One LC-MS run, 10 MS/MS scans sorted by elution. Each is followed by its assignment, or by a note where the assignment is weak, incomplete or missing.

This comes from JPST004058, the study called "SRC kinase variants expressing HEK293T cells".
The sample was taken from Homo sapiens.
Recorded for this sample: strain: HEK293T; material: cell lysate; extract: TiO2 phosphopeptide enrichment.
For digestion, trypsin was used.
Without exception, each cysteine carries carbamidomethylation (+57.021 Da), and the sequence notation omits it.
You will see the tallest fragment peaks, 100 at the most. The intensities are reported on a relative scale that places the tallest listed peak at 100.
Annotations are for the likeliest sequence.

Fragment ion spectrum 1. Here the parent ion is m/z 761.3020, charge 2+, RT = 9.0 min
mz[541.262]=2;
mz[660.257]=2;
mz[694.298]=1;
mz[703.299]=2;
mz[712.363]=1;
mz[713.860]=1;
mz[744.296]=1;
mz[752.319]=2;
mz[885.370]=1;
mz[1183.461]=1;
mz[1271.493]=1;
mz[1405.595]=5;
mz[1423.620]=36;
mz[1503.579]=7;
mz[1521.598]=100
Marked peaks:
- 1183.46: y11
- 885.37: b9-H3PO4
- 1521.60: precursor
Proposed sequence: HNSTTSSTS[+79.9663]SGGYR (confidence 0.10); alternatively HNSTTSS[+79.9663]TSSGGYR (confidence 0.10); alternatively HNSTTS[+79.9663]STSSGGYR (confidence 0.10); alternatively HNSTTSSTSS[+79.9663]GGYR (confidence 0.05)
Measured neutral mass: 1520.589 Da

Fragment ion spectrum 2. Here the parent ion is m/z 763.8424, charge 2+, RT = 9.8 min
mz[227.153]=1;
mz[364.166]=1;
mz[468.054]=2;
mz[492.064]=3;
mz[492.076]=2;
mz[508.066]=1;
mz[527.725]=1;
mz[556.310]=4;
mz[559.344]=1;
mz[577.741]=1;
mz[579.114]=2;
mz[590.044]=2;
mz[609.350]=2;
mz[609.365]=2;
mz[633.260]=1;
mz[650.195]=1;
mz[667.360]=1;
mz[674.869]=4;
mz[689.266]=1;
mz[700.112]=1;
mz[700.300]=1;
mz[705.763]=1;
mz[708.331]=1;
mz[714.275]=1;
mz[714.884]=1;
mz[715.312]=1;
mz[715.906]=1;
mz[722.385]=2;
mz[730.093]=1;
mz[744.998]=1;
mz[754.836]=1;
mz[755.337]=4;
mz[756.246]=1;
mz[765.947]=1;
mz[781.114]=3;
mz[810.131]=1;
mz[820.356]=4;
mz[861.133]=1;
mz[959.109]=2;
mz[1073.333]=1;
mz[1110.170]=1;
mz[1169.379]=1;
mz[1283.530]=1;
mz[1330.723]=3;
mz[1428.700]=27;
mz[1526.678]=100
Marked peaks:
- 556.31: y5
- 820.36: y7 +PS[+79.9663]
- 1283.53: b11
- 722.39: y7-H3PO4
- 609.35: b6-H3PO4
- 633.26: b11-H2O(2+)
- 754.84: precursor-H2O(2+)
- 755.34: precursor-NH3(2+)
- 1526.68: precursor
Proposed sequence: GRPSKT[+79.9663]PS[+79.9663]PSQPK (confidence 0.65); alternatively GRPS[+79.9663]KTPS[+79.9663]PSQPK (confidence 0.25)
Species: Homo sapiens; Measured neutral mass: 1525.670 Da

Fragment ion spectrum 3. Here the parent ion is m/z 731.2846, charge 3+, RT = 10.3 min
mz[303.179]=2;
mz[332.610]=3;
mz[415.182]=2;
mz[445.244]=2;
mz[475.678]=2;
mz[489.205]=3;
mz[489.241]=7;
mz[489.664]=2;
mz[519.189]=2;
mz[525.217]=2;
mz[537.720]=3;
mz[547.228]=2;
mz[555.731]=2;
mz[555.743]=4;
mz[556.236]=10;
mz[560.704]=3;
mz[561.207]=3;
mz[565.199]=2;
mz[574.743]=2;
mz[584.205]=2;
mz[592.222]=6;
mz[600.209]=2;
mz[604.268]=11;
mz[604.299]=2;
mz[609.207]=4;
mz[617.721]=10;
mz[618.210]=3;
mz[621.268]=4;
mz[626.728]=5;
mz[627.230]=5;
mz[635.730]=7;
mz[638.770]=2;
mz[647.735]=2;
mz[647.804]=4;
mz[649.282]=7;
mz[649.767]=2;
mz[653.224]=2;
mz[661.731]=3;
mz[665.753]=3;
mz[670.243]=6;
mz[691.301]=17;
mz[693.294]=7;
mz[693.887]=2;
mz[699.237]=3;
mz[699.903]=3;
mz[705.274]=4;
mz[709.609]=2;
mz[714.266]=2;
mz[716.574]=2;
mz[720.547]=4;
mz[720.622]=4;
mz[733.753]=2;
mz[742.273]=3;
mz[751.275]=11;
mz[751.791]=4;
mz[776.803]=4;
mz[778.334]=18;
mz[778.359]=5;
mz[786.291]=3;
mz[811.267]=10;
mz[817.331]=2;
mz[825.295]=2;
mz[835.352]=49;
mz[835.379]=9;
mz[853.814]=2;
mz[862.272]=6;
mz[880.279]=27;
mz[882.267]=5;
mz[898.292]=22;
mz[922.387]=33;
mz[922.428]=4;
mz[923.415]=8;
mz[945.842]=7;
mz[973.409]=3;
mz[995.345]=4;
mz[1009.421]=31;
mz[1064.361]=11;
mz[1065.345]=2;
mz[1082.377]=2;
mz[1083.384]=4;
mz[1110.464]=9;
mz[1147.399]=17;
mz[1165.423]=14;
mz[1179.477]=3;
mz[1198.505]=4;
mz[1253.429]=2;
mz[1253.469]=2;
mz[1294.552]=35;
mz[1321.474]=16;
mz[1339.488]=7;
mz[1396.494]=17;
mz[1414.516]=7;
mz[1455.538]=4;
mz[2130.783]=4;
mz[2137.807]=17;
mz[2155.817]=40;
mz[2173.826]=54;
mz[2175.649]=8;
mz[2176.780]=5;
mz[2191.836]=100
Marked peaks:
- 303.18: y2 +QR
- 489.24: y4 +AD
- 604.27: y5 +D
- 691.30: y6 +S
- 778.33: y7 +S
- 835.35: y8 +G
- 922.39: y9 +S
- 1009.42: y10 +S
- 1110.46: y11 +T
- 555.73: y11(2+)
- 1294.55: y13 +PS
- 811.27: b6
- 898.29: b7 +S
- 995.35: b8 +P
- 1082.38: b9 +S
- 592.22: b10(2+) +T
- 635.73: b11(2+) +S
- 1414.52: b13 +SG
- 751.28: b14(2+) +S
- 547.23: y11-NH3(2+)
- 1179.48: y12-H2O
- 638.77: y13-H2O(2+)
- 332.61: b5-H2O(2+)
- 880.28: b7-H2O
- 489.66: b8-NH3(2+)
- 1064.36: b9-H2O
- 1065.35: b9-NH3
- 1165.42: b10-H2O
- 1253.43: b11-NH3
- 626.73: b11-H2O(2+)
- 1339.49: b12-H2O
- 670.24: b12-H2O(2+)
- 1396.49: b13-H2O
- 699.24: b13-NH3(2+)
- 742.27: b14-H2O(2+)
- 2191.84: precursor
- 627.23: b11-H2O(2+)+i
Proposed sequence: QRS[+79.9663]DDESPSTSSGSSDADQR (confidence 0.50); alternatively QRSDDES[+79.9663]PSTSSGSSDADQR (confidence 0.45)
Species: Homo sapiens; Measured neutral mass: 2190.832 Da

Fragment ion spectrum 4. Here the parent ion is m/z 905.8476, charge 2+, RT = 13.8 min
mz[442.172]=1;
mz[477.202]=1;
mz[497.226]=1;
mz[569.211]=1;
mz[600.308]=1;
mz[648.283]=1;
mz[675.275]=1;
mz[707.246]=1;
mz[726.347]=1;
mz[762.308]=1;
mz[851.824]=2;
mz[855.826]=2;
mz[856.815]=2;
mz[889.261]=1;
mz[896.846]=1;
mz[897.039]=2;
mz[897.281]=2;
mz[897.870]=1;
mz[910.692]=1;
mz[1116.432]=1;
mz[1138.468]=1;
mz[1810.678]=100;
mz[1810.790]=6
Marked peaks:
- 675.28: b6
- 762.31: b7 +S
- 442.17: b4-H2O
- 896.85: precursor-H2O(2+)
- 1810.68: precursor
Proposed sequence: TPTCQSSTDCS[+79.9663]PYAR (confidence 0.35); alternatively TPTCQSSTDCSPY[+79.9663]AR (confidence 0.15)
Measured neutral mass: 1809.681 Da

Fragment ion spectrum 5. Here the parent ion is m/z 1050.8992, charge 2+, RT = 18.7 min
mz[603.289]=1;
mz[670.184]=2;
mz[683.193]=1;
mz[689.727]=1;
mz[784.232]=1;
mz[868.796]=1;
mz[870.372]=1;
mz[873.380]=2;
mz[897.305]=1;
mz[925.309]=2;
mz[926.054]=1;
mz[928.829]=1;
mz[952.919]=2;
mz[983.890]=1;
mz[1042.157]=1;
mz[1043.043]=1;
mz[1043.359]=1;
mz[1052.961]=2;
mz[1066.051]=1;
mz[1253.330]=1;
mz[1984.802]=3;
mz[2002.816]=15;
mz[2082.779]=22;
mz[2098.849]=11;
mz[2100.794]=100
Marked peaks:
- 683.19: b5
- 784.23: b6 +T
- 2100.79: precursor
Proposed sequence: EEQT[+79.9663]DTSDGES[+79.9663]VTHHIR (confidence 0.25); alternatively EEQT[+79.9663]DTSDGESVT[+79.9663]HHIR (confidence 0.15); alternatively EEQT[+79.9663]DTS[+79.9663]DGESVTHHIR (confidence 0.10)
Measured neutral mass: 2099.784 Da

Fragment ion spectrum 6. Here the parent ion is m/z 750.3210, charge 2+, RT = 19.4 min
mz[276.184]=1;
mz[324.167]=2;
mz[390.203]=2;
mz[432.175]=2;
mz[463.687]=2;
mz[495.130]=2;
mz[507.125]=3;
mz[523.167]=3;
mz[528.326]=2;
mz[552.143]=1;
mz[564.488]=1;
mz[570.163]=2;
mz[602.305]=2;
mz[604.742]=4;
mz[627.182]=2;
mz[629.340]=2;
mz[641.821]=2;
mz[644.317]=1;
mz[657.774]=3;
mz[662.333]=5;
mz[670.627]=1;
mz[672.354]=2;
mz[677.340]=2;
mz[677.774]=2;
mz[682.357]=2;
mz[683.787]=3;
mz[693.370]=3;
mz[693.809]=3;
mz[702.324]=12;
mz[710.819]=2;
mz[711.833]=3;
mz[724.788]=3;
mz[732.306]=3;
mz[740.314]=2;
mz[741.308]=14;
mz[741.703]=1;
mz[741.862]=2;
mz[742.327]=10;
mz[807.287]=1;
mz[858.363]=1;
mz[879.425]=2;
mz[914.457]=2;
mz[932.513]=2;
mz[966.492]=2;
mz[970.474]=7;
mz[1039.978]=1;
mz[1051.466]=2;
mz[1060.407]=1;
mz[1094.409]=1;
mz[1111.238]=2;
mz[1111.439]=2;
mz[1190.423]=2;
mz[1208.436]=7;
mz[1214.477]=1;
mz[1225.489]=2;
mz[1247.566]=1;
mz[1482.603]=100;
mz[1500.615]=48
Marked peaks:
- 390.20: y3 +DQK
- 693.37: y5 +FR
- 970.47: y8 +GGY
- 657.77: y10(2+) +TY[+79.9663]
- 807.29: b7
- 1225.49: b10 +FRD
- 677.77: y11-NH3(2+)
- 570.16: b5-NH3
- 627.18: b6-NH3
- 1208.44: b10-NH3
- 741.31: precursor-H2O(2+)
Proposed sequence: QGTY[+79.9663]GGYFRDQK (confidence 0.85); alternatively QGT[+79.9663]YGGYFRDQK (confidence 0.05)
Precursor error: +2.2 ppm; Matched intensity: 15%; Bonds covered: 5 of 11; Measured neutral mass: 1498.627 Da

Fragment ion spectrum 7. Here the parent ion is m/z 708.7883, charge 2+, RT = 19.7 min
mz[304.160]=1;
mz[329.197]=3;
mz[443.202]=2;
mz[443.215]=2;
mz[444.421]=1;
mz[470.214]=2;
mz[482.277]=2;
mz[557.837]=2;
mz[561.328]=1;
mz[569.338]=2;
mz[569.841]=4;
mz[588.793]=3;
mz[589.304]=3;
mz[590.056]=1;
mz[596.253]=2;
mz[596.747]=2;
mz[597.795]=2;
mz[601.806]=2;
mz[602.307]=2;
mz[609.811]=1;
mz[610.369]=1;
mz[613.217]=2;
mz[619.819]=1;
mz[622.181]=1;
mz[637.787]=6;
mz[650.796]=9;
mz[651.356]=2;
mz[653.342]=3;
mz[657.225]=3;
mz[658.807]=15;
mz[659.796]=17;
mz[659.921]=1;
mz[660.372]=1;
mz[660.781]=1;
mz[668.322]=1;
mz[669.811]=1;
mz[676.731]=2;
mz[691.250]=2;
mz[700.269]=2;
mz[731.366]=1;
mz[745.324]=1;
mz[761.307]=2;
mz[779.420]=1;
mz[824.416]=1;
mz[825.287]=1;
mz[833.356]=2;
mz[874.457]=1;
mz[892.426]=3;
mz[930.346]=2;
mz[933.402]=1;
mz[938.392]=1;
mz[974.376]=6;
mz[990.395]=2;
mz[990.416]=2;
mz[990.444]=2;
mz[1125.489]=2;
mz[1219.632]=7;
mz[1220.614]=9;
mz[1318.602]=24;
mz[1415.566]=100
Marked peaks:
- 329.20: y3 +PGR
- 974.38: y8
- 443.20: b4
- 653.34: b6 +PL
- 990.40: b9-H3PO4
- 613.22: b11-NH3(2+)
- 659.80: precursor-H3PO4(2+)
- 700.27: precursor-NH3(2+)
Proposed sequence: RGNDPLTS[+79.9663]S[+79.9663]PGR (confidence 0.40); alternatively RGNDPLT[+79.9663]SS[+79.9663]PGR (confidence 0.35); alternatively RGNDPLT[+79.9663]S[+79.9663]SPGR (confidence 0.10)
Species: Homo sapiens; Measured neutral mass: 1415.562 Da

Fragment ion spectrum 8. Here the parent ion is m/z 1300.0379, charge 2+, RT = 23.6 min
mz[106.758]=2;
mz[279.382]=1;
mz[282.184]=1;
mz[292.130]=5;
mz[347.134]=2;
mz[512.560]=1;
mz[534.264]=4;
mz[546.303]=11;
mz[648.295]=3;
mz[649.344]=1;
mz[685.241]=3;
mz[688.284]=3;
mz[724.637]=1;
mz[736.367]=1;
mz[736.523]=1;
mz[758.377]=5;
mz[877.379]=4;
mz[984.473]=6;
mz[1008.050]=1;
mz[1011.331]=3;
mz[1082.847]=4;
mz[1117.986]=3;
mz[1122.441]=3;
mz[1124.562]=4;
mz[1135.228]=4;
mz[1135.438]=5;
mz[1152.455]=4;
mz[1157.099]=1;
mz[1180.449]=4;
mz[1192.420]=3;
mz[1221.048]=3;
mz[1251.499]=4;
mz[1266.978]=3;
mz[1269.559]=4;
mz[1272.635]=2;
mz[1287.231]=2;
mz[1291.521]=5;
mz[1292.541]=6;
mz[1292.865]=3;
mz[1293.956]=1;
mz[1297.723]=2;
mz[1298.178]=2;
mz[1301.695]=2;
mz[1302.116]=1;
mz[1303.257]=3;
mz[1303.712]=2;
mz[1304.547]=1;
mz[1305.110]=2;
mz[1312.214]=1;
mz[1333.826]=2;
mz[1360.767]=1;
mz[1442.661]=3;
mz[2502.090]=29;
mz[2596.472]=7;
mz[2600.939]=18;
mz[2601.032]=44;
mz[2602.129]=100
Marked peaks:
- 546.30: y6
- 758.38: y8 +PD
- 984.47: y10 +PE
- 292.13: b2 +YQ
- 648.30: b5 +NLE
- 877.38: b7 +ND
- 1291.52: precursor-NH3(2+)
Proposed sequence: YQNLENDEDGAQAS[+79.9663]PEPDGGVGTR (confidence 0.90)
Precursor error: +4.0 ppm; Matched intensity: 11%; Bonds covered: 6 of 23; Species: Homo sapiens; Measured neutral mass: 2598.061 Da

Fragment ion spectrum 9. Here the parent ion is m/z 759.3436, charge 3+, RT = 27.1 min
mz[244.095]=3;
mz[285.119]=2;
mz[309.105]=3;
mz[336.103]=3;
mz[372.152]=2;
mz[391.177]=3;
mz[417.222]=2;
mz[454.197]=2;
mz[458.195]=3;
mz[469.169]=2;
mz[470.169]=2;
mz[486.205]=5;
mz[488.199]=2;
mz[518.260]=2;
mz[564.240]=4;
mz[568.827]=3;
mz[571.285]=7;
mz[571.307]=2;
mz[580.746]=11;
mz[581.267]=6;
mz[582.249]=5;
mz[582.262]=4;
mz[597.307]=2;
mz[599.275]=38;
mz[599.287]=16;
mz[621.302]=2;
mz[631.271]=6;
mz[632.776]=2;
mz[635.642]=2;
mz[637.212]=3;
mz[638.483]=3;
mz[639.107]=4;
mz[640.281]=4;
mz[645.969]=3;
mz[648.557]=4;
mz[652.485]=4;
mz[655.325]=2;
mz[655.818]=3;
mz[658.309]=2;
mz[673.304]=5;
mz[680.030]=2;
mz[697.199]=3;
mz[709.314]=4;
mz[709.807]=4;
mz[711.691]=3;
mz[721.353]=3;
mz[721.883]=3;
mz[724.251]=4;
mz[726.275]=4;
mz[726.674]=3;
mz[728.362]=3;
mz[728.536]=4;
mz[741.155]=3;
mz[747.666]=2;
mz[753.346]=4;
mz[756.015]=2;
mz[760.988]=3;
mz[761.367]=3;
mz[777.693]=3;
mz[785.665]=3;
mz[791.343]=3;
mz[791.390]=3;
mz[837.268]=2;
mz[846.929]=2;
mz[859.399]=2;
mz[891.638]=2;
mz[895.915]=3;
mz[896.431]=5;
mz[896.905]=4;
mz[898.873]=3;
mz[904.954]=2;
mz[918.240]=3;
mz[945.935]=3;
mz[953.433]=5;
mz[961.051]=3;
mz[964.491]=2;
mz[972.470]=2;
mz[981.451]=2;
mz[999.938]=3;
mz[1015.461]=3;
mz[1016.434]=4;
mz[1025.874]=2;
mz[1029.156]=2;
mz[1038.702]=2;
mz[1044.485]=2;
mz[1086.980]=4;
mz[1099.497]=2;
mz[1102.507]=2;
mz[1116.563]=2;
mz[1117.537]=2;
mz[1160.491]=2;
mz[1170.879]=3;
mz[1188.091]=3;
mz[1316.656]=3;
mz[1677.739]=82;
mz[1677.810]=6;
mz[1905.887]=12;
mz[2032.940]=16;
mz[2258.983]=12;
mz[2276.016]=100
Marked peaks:
- 1160.49: y11
- 580.75: y11(2+)
- 631.27: y12(2+) +T
- 709.31: y14(2+) +GV
- 1677.74: y16 +PY
- 895.92: y17(2+) +L
- 2032.94: y19 +QN
- 244.10: b2 +DQ
- 372.15: b3 +Q
- 599.28: b5 +NL
- 859.40: b7 +PY
- 846.93: y17-H3PO4(2+)
- 469.17: b4-NH3
- 581.27: b5-H2O
- 582.25: b5-NH3
- 1099.50: b10-NH3
- 571.29: a5
- 726.67: precursor-H3PO4(3+)
- 753.35: precursor-H2O(3+)
- 2276.02: precursor
- 518.26: int(PYGVT)
Proposed sequence: DQQNLPYGVTPAS[+79.9663]PSGHSQGR (confidence 0.35); alternatively DQQNLPYGVTPASPSGHS[+79.9663]QGR (confidence 0.35); alternatively DQQNLPYGVTPASPS[+79.9663]GHSQGR (confidence 0.20)
Species: Homo sapiens; Measured neutral mass: 2275.009 Da

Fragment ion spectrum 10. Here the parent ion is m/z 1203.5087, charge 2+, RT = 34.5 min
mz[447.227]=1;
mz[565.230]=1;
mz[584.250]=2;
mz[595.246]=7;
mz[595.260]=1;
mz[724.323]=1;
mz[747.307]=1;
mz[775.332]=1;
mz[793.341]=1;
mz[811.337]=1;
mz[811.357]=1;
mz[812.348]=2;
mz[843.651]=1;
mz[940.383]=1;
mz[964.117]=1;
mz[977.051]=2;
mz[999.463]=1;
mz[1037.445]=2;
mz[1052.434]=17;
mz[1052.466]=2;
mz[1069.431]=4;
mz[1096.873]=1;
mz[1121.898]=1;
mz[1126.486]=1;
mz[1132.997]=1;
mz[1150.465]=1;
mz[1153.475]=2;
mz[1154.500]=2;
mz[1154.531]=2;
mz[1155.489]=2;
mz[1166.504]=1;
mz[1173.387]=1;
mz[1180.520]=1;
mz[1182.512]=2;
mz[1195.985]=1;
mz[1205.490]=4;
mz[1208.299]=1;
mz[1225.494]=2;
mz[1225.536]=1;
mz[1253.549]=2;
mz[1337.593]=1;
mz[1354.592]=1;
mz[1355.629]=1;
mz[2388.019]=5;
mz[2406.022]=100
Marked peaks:
- 595.25: y5
- 1052.43: y10
- 1153.48: y11 +T
- 1337.59: y13 +IA
- 1037.45: y19(2+)
- 811.34: b8
- 940.38: b9 +E
- 1069.43: b10 +E
- 1182.51: b11 +I
- 1253.55: b12 +A
- 1354.59: b13 +T
- 565.23: b6-H2O
- 793.34: b8-H2O
- 1154.53: precursor-H3PO4(2+)
- 2406.02: precursor
Proposed sequence: SASSYSDIEEIATPDSSAPSS[+79.9663]PK (confidence 0.70); alternatively SASSYSDIEEIATPDSSAPS[+79.9663]SPK (confidence 0.15)
Species: Homo sapiens; Measured neutral mass: 2405.003 Da